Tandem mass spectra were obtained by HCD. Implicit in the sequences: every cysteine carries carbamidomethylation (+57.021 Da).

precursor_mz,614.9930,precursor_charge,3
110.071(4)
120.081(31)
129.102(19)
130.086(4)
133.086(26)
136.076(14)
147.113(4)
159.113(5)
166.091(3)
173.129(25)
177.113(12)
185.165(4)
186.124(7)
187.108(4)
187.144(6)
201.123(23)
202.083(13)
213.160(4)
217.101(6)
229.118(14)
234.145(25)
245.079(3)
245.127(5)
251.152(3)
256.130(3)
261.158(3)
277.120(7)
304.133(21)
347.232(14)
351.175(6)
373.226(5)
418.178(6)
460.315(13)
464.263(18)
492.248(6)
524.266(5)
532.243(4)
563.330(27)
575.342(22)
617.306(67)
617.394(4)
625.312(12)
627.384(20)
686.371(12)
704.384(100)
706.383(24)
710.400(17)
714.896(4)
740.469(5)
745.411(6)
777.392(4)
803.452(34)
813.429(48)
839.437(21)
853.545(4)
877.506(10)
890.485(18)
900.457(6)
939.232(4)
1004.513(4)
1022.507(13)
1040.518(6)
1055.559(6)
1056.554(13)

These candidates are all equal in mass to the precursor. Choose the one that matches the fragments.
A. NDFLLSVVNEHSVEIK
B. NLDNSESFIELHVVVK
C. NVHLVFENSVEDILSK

Answer: C
The counts of b and y ions that match are 2 for A, 2 for B and 14 for C.

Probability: 99%
Peak assignments:
  704.384 y6
  803.452 y7
  120.081 Imm-F
  563.330 b5
  173.129 int(LS-CO)
  234.145 y2
  201.123 int(LS)
  575.342 y5
  839.437 b7
  129.102 y1-H2O
  464.263 b4
  890.485 y8
  710.400 b6
  229.118 int(VE)
  347.232 y3
  202.083 int(NS)
  1022.507 b9-H2O
  460.315 y4
  686.371 y6-H2O
  277.120 int(FE)
  186.124 a2
  351.175 b3
  1040.518 b9
  159.113 int(SV-CO)
  187.108 int(SV)
  185.165 int(LV-CO)
  213.160 int(LV)
  130.086 y1-NH3
  110.071 Imm-H
  147.113 y1
  251.152 int(HL)
  245.079 int(ED)